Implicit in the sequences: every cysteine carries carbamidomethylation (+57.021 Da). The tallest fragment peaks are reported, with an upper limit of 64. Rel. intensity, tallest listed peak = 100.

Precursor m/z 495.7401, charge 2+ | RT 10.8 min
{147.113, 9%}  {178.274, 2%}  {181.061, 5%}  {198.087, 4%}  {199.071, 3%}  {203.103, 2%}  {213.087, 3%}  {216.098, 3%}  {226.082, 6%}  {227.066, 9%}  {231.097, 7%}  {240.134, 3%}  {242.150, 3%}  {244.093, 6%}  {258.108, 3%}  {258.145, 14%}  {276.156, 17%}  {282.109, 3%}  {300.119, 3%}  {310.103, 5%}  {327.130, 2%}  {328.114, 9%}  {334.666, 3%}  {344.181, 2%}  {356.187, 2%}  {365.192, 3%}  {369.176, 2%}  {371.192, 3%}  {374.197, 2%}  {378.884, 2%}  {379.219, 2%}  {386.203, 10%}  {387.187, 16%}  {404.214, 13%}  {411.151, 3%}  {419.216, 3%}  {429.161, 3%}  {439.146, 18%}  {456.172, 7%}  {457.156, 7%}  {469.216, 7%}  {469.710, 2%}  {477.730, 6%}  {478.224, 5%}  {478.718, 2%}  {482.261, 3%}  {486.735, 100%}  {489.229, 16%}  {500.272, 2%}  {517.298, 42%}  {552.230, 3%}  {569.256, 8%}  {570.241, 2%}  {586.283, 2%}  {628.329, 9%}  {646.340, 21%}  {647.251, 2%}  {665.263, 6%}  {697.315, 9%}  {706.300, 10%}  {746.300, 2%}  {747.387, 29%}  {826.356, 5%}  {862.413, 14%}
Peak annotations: {"147.113": "y1 +K", "276.156": "y2 +E", "404.214": "y3 +Q", "517.298": "y4 +L", "646.340": "y5 +E", "747.387": "y6 +T", "374.197": "y6 2+", "862.413": "y7 +D", "244.093": "b2 +QD", "258.145": "y2-H2O", "386.203": "y3-H2O", "387.187": "y3-NH3", "500.272": "y4-NH3", "628.329": "y5-H2O", "365.192": "y6-H2O 2+", "226.082": "b2-H2O", "227.066": "b2-NH3", "327.130": "b3-H2O", "328.114": "b3-NH3", "456.172": "b4-H2O", "457.156": "b4-NH3", "569.256": "b5-H2O", "570.241": "b5-NH3", "697.315": "b6-H2O", "826.356": "b7-H2O", "216.098": "a2", "486.735": "p-H2O 2+", "203.103": "int(TE-CO)", "213.087": "int(TE-H2O)", "231.097": "int(TE)", "242.150": "int(LQ)", "258.108": "int(QE)", "344.181": "int(TEL)", "371.192": "int(ELQ)"}
Proposed peptides:
1. QDTELQEK (0.99)
Mods: none; Precursor mass error: -0.9 ppm; Bonds covered: 7 of 7; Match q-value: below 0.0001; Observed mass: 989.466 Da

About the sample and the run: Organisms in this study: Homo sapiens and Mus musculus. Sample conditions: genotype: JMJD5 catalytically dead mutant. The enzyme used for digestion was trypsin. For these measurements the instrument was Orbitrap Fusion Lumos and fragmentation was done by HCD.